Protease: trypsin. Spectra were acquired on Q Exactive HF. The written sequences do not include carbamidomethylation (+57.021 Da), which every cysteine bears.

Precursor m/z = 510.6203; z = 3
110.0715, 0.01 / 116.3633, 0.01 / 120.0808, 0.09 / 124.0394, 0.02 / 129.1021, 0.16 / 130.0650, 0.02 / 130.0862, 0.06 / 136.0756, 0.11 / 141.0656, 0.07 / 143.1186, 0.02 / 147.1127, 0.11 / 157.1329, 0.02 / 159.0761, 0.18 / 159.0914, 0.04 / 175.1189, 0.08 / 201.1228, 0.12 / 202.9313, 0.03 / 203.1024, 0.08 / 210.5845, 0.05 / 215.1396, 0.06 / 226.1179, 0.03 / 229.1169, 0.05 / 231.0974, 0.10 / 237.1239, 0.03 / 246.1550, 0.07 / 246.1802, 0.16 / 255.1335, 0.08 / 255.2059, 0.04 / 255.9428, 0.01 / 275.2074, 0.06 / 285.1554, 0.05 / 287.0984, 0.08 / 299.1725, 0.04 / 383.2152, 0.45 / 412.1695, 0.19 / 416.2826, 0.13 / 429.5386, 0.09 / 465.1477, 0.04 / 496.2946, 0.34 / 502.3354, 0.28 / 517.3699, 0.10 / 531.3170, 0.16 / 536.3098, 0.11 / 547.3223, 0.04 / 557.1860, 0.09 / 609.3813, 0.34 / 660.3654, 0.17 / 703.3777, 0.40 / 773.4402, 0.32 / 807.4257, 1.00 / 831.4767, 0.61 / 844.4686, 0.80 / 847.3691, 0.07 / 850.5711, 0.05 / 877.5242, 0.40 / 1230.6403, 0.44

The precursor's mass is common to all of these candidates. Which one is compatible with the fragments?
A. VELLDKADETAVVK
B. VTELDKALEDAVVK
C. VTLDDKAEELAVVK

Choice B (VTELDKALEDAVVK). Ion matches (b and y): 4 for A, 8 for B and 4 for C.

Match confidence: 99%
Peak identities: 147.1127 [y1], 246.1802 [y2], 416.2826 [y4], 531.3170 [y5], 660.3654 [y6], 773.4402 [y7], 844.4686 [y8], 201.1228 [b2], 129.1021 [y1-H2O], 130.0862 [y1-NH3]